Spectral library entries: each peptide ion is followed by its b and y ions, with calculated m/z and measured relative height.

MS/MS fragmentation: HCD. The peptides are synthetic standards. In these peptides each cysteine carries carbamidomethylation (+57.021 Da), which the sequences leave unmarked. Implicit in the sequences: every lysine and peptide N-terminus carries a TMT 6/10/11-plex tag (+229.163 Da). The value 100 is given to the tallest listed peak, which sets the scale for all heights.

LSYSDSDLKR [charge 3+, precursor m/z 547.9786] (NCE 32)
(175.12,14) y1,
(266.69,1) y2²⁺,
(323.23,62) y3²⁺,
(343.25,7) b1,
(380.75,2) y4²⁺,
(424.26,100) y5²⁺,
(430.29,5) b2,
(481.78,1) y6²⁺,
(525.29,2) y7²⁺,
(593.35,5) b3,
(606.82,2) y8²⁺,
(650.34,15) y9²⁺,
(680.38,4) b4,
(734.41,16) b9²⁺,
(795.41,45) b5,
(882.44,1) b6,
(997.47,23) b7

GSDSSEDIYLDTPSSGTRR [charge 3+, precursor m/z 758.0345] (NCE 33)
(175.12,9) y1,
(245.15,1) y4²⁺,
(380.71,10) y7²⁺,
(431.23,100) y8²⁺,
(488.74,3) y9²⁺,
(489.25,11) b3,
(545.29,4) y10²⁺,
(576.28,3) b4,
(626.82,5) y11²⁺,
(663.31,3) b5,
(683.36,34) y12²⁺,
(740.87,6) y13²⁺,
(760.41,7) y7,
(792.36,3) b6,
(861.45,5) y8,
(892.43,9) y16²⁺,
(907.38,35) b7,
(976.48,3) y9,
(1020.47,15) b8,
(1049.49,6) b18²⁺,
(1183.53,5) b9,
(1296.62,1) b10,
(1411.64,14) b11

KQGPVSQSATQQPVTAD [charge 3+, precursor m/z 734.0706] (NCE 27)
(205.08,3) y2,
(306.13,10) y3,
(484.82,3) b5²⁺,
(502.25,19) y5,
(528.33,1) b6²⁺,
(592.36,4) b7²⁺,
(635.88,5) b8²⁺,
(671.40,22) b9²⁺,
(721.92,22) b10²⁺,
(785.95,27) b11²⁺,
(849.98,100) b12²⁺,
(898.51,2) b13²⁺,
(948.04,16) b14²⁺,
(998.57,1) b15²⁺

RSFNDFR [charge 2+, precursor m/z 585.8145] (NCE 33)
(175.12,8) y1,
(322.19,100) y2,
(386.27,3) b1,
(425.22,5) b5²⁺,
(734.41,1) b4,
(785.36,2) y6,
(849.44,47) b5,
(996.51,1) b6

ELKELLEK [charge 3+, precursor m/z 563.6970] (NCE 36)
(359.21,39) b1,
(376.28,53) y1,
(415.28,26) b3²⁺,
(472.30,19) b2,
(479.80,100) b4²⁺,
(505.32,56) y2,
(536.34,94) b5²⁺,
(592.89,58) b6²⁺,
(609.40,23) y6²⁺,
(618.40,66) y3,
(657.41,51) b7²⁺,
(665.94,84) y7²⁺,
(731.49,46) y4,
(860.53,27) y5,
(958.60,4) b4,
(1071.68,4) b5,
(1184.77,8) b6,
(1313.81,9) b7

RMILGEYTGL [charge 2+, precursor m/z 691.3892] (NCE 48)
(132.10,78) y1,
(189.12,76) y2,
(290.17,8) y3,
(386.27,70) b1,
(400.75,53) b5²⁺,
(465.28,100) b6²⁺,
(517.31,25) b2,
(546.81,8) b7²⁺,
(630.40,21) b3,
(743.48,11) b4,
(800.50,33) b5,
(929.54,44) b6

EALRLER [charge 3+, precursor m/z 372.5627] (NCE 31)
(175.12,71) y1,
(209.13,6) y3²⁺,
(287.18,4) y4²⁺,
(304.16,27) y2,
(343.72,5) y5²⁺,
(350.22,47) b4²⁺,
(359.21,47) b1,
(379.24,58) y6²⁺,
(406.76,9) b5²⁺,
(417.25,63) y3,
(430.25,100) b2,
(471.28,41) b6²⁺,
(543.33,25) b3

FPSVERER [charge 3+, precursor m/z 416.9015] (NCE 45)
(175.12,68) y1,
(230.63,6) y3²⁺,
(304.16,21) y2,
(344.69,2) y5²⁺,
(377.24,100) b1,
(388.21,4) y6²⁺,
(436.73,13) y7²⁺,
(460.26,2) y3,
(474.29,7) b2,
(561.32,18) b3,
(589.31,3) y4,
(660.39,2) b4,
(688.37,2) y5,
(775.41,4) y6,
(872.46,2) y7

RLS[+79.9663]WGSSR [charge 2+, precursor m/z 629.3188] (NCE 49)
(175.12,100) y1,
(262.15,16) y2,
(349.18,7) y3,
(386.27,46) b1,
(406.20,17) y4,
(499.36,13) b2,
(592.28,18) y5

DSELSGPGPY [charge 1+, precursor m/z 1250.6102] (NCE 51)
(182.08,1) y1,
(279.13,23) y2,
(336.16,3) y3,
(345.20,100) b1,
(432.23,53) b2,
(561.27,50) b3,
(674.36,4) b4,
(761.39,2) b5

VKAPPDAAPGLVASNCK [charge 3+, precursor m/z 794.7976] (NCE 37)
(329.24,14) b1,
(343.75,15) b2²⁺,
(376.28,19) y1,
(379.27,28) b3²⁺,
(427.80,8) b4²⁺,
(533.84,100) b6²⁺,
(536.31,18) y2,
(569.36,26) b7²⁺,
(604.87,17) b8²⁺,
(650.35,12) y3,
(653.40,1) b9²⁺,
(681.91,7) b10²⁺,
(686.50,35) b2,
(737.38,21) y4,
(757.53,24) b3,
(808.42,24) y5,
(854.59,1) b4,
(907.49,8) y6,
(1020.57,2) y7,
(1066.67,14) b6,
(1077.59,3) y8,
(1137.70,5) b7,
(1174.65,5) y9,
(1208.74,5) b8